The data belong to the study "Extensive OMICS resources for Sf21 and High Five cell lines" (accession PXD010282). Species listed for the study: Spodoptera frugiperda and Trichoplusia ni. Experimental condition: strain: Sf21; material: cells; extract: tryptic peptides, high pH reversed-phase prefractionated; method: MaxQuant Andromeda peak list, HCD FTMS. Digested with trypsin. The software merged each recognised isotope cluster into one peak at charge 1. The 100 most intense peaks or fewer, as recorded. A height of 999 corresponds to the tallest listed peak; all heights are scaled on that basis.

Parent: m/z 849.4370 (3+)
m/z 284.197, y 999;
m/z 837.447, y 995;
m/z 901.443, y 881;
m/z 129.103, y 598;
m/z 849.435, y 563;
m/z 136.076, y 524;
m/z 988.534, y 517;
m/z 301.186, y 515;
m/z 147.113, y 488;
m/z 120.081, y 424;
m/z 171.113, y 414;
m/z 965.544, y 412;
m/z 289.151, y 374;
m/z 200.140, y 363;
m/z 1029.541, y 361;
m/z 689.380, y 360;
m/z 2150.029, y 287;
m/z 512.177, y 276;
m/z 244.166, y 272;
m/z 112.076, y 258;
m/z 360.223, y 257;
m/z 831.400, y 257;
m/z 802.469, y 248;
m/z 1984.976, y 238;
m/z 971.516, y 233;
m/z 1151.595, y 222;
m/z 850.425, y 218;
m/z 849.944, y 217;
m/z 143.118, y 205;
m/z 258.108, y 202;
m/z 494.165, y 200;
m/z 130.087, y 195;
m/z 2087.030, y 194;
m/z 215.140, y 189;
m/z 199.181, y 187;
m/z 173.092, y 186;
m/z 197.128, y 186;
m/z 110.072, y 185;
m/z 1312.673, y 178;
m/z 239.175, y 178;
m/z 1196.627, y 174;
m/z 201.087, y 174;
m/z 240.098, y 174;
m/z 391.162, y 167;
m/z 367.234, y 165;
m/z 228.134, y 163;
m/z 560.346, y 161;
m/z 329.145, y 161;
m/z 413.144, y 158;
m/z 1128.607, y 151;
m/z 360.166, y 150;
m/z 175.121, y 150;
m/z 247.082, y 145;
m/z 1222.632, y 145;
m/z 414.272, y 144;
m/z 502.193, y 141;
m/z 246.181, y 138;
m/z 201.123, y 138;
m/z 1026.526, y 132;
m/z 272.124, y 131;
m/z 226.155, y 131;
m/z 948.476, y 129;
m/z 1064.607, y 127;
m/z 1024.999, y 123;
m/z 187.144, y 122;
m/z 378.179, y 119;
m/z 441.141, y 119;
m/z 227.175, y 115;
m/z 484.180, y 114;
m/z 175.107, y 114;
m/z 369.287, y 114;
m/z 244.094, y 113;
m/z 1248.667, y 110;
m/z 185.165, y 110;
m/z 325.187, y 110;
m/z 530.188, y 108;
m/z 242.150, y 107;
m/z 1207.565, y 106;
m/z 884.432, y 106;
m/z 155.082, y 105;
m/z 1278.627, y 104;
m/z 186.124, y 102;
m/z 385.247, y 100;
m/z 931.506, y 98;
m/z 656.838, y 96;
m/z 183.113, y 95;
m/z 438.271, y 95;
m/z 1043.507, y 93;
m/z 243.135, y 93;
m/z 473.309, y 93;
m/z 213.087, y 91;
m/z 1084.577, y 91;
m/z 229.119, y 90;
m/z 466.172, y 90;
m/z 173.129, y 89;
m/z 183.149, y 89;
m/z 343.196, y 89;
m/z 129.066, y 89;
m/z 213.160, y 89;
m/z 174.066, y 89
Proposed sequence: LGILTAEQFDQW(+15.99)VKPENM(+15.99)LGPK, probability 70% / anything else, probability 30%
Neutral mass: 2545.289 Da
Fragment assignments: 147.113 [y1], 244.166 [y2], 301.186 [y3], 414.272 [y4], 901.443 [y8], 1029.541 [y9], 1128.607 [y10], 1024.999 [y17++], 2150.029 [y18], 171.113 [b2], 284.197 [b3], 129.103 [y1-H2O], 130.087 [y1-NH3], 226.155 [y2-H2O], 837.447 [y8-CH4SO], 965.544 [y9-CH4SO], 1064.607 [y10-CH4SO], 1312.673 [y11-H2O], 656.838 [y11-H2O++], 1984.976 [y17-CH4SO], 143.118 [a2], 849.435 [precursor+++], 329.145 [internal AEQ], 385.247 [internal GILT], 391.162 [internal QFD], 120.081 [immonium F]